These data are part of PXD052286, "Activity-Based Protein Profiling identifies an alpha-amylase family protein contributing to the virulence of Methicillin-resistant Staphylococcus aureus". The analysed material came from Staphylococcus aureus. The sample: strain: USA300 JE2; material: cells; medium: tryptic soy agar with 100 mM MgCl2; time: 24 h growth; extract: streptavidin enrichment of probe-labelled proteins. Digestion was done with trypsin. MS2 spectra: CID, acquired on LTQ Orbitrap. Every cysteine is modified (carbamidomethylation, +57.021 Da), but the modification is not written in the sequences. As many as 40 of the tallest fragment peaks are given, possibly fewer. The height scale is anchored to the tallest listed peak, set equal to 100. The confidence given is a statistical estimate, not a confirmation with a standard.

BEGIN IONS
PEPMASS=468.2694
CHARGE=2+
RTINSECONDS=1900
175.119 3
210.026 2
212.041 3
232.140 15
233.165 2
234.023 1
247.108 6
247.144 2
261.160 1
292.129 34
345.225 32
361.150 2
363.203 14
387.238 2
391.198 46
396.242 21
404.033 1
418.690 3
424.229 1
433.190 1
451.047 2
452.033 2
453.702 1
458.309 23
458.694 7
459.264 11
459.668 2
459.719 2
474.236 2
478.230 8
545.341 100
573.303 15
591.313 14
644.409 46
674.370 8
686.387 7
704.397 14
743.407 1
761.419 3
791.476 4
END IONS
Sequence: SGFVSIIGR
Conf.: 0.99
Competing matches: none
Modifications: none
Precursor error: +0.7 ppm
Backbone bonds with an ion: 7 of 8
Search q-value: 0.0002
Protein: GTPase Era (era, P64084)
Protein positions: 6-14
Protein's organism: Staphylococcus aureus
Order taken from the database: S1-G2
What each peak is: 175.119 y1, 232.140 y2, 247.144 internal-FV, 292.129 b3, 345.225 y3, 363.203 a4, 387.238 y7-H2O^2, 391.198 b4, 396.242 y7^2, 458.309 y4, 459.264 p-H2O^2, 478.230 b5, 545.341 y5, 573.303 b6-H2O, 591.313 b6, 644.409 y6, 686.387 b7-H2O, 704.397 b7, 743.407 b8-H2O, 761.419 b8, 791.476 y7